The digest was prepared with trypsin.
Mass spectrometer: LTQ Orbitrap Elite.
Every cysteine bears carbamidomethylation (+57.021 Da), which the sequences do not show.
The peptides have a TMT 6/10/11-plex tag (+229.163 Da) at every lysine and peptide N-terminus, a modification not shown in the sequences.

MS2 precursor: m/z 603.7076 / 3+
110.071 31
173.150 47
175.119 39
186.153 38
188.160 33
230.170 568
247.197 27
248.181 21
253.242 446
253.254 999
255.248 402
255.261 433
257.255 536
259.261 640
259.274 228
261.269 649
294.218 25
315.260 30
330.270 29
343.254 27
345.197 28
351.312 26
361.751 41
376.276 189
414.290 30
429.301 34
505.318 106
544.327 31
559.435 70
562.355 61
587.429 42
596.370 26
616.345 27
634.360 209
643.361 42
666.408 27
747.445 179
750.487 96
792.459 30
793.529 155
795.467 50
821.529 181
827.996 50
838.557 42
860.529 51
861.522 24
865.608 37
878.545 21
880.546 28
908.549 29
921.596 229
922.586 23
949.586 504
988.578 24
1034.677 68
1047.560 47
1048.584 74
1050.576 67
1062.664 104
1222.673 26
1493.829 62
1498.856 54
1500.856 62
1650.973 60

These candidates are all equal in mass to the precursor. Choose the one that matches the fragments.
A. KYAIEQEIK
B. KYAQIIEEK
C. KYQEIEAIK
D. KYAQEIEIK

The answer is KYAQIIEEK, option B. Number of matched b and y ions: 8 for A, 12 for B, 6 for C and 10 for D.

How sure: very strong
Fragment matches: 376.276 y(1); 505.318 y(2); 634.360 y(3); 747.445 y(4); 860.529 y(5); 988.578 y(6); 587.429 b(1); 294.218 b(1)++; 750.487 b(2); 821.529 b(3); 949.586 b(4); 1062.664 b(5); 616.345 y(3)-H2O; 559.435 a(1); 793.529 a(3); 921.596 a(4); 1034.677 a(5); 230.170 whole tag